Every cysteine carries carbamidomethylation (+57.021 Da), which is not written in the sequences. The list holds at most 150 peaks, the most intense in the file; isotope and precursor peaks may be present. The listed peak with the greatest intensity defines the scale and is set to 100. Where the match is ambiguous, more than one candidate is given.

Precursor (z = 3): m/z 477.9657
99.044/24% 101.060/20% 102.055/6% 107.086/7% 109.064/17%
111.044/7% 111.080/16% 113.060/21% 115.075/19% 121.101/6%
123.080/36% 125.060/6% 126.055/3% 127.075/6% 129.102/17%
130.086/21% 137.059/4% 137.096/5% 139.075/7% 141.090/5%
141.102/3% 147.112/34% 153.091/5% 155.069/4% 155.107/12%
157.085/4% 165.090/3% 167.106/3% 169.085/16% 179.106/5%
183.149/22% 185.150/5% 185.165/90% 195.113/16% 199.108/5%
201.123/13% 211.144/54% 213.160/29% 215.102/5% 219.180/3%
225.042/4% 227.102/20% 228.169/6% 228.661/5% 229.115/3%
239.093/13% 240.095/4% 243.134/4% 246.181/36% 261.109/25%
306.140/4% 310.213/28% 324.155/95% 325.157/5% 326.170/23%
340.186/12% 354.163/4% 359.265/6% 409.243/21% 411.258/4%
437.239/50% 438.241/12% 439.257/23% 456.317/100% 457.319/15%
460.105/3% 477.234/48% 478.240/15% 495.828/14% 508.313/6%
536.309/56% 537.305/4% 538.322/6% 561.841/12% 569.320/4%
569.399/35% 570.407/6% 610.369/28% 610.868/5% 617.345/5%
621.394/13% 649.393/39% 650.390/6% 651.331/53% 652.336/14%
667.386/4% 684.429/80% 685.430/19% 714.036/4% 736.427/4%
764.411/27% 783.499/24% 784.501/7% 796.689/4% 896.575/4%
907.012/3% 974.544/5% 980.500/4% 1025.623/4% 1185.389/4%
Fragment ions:
y1 +K 147.112
y2 +V 246.181
y3 +L 359.265
y4 +P 456.317
y4^2 228.661
y5 +L 569.399
y6 +D 684.429
y7 +V 783.499
y8 +L 896.575
y9 +E 1025.623
y10^2 +P 561.841
y11^2 +P 610.369
b2 +VL 213.160
b3 +P 310.213
b5 +PE 536.309
b6 +L 649.393
y1-H2O 129.102
y1-NH3 130.086
y2-H2O 228.169
a2 185.165
a5 508.313
a6 621.394
int LP-CO 183.149
int PP 195.113
int PE-CO 199.108
int LP 211.144
int VD 215.102
int PE 227.102
int EL 243.134
int PPE 324.155
int DLP 326.170
int PEL 340.186
int LPPE 437.239
int PELV 439.257
int PPELVD 651.331
imm(E) 102.055
int PPE iso1 325.157
int LPPE iso1 438.241
y4 iso1 457.319
y5 iso1 570.407
y11^2 iso1 610.868
int PPELVD iso1 652.336
y6 iso1 685.430
y7 iso1 784.501
Rank 1: VLPPELVDLPLVK (99%)
PTMs: none
Chemical formula: C69H118N14O18
Matched intensity: 68%
Cleavages seen: 11 of 12
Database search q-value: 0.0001
Protein match: Leucine-rich repeat and calponin homology domain-containing protein 1 (Lrch1, P62046)
Position in protein: 215-227
Neutral mass: 1430.875 Da
Order not fixed by the main ion series: V1-L2

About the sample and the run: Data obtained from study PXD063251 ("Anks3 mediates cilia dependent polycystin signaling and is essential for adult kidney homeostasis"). The analysed material came from Mus musculus. Sample conditions: strain: Pkd1 flox/flox; Pax8rtTA; TetOCre; material: primary kidney cell culture; extract: anti-Anks3 immunoprecipitate, 75 kDa gel band. The protein sample was treated with trypsin for digestion. The peptides were measured on Q Exactive Plus.